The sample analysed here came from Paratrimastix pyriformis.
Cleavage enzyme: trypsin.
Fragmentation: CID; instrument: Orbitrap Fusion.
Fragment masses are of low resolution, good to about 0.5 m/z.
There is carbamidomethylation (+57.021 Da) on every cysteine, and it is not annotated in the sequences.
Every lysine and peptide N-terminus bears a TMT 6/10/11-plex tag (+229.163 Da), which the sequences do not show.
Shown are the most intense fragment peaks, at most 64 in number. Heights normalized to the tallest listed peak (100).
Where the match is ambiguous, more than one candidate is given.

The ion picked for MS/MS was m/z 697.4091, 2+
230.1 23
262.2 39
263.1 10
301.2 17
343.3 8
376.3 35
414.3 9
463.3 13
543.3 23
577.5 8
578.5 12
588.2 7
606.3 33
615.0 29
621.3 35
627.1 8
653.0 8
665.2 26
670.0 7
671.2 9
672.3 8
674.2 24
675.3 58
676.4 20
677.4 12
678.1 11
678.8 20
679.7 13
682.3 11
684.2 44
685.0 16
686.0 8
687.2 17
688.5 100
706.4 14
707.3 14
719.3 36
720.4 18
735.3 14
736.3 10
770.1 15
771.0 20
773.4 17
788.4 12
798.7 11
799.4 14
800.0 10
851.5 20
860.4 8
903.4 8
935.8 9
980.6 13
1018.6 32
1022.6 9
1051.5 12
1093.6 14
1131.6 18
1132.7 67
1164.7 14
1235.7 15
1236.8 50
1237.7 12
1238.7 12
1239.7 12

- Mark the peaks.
  301.2 -> b1; 376.3 -> y1; 578.5 -> y3; 588.2 -> b4-H2O; 606.3 -> b4; 675.3 -> y4; 676.4 -> y4 iso1; 688.5 -> prec-H2O^2; 719.3 -> b5; 720.4 -> b5 iso1; 788.4 -> y5; 903.4 -> b7; 935.8 -> y6; 1018.6 -> b8; 1022.6 -> y7; 1093.6 -> y8

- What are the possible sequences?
  AASFIPSDK [0.99]

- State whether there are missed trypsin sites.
  Count: 0.

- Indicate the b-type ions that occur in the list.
  b1, b4, b5, b7 and b8.

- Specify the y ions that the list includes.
  y1, y3, y4, y5, y6, y7 and y8.

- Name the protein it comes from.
  protein disulfide-isomerase (PAPYR_5846, A0ABQ8UI21), residues 183 to 191.